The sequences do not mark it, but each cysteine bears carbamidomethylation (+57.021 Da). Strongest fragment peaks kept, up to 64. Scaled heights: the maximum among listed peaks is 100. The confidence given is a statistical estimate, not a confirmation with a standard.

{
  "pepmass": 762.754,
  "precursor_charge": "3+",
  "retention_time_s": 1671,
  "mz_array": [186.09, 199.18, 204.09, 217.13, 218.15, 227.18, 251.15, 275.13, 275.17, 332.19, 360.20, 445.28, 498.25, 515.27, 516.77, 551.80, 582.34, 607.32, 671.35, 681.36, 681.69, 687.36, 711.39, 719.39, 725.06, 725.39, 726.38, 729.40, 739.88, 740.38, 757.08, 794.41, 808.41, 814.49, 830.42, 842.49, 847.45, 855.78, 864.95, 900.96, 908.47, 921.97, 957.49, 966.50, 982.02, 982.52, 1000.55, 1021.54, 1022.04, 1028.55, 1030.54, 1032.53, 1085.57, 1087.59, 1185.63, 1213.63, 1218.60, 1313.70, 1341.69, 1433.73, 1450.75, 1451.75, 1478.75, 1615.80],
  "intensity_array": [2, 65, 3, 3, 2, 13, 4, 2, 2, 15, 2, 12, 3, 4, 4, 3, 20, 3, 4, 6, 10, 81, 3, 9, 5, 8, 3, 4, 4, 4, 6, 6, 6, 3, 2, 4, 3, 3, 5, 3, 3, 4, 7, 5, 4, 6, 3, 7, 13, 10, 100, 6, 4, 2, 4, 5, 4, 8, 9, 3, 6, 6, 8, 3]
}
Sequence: IIPFNRLTIGEGQQHHLGGAK
Assignment confidence: 0.99
Molecular formula: C102H164N32O28
Theoretical neutral mass: 2285.2393 Da
Cleavages seen: 13 of 20
Measured neutral mass: 2285.240 Da
Order taken from the database: N5-I9, G10-E11, G12-Q13, A20-K21
Peak labels: 186.09 [GQ internal]; 199.18 [a2]; 218.15 [y2]; 227.18 [b2]; 251.15 [HL internal]; 275.13 [HH internal]; 275.17 [y3]; 332.19 [y4]; 360.20 [y7^2]; 445.28 [y5]; 515.27 [PFNR internal]; 516.77 [y10^2]; 582.34 [y6]; 687.36 [y19^3]; 711.39 [b13-H2O^2]; 719.39 [y7]; 725.06 [y20^3]; 725.39 [y20^3 isotope]; 729.40 [PFNRLT internal]; 757.08 [precursor-NH3^3]; 830.42 [y8-NH3]; 847.45 [y8]; 908.47 [y17^2]; 982.02 [y18^2]; 982.52 [y18^2 isotope]; 1021.54 [y19-H2O^2]; 1022.04 [y19-NH3^2]; 1030.54 [y19^2]; 1032.53 [y10]; 1218.60 [y12]

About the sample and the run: Sample conditions: material: plasma. Proteolysis was carried out with trypsin. Which fragmentation method? HCD.